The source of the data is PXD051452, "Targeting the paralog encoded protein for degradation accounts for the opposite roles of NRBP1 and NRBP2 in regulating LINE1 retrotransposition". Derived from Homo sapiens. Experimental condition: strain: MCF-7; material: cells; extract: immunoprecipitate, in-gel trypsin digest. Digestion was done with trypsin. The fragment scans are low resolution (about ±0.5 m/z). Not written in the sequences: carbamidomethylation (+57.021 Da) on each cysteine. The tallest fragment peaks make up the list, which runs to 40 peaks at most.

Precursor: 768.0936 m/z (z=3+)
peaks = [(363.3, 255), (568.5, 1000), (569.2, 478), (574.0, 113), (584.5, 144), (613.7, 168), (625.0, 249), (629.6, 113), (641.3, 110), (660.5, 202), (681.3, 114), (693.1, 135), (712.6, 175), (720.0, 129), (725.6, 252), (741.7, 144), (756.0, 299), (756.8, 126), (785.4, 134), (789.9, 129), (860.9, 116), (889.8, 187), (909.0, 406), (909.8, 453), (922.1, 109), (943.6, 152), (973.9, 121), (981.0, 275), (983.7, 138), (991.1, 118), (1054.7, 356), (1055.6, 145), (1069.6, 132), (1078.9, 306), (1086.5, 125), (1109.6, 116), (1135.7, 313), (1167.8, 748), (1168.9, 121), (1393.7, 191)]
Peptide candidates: unassigned
Precursor neutral mass: 2301.259 Da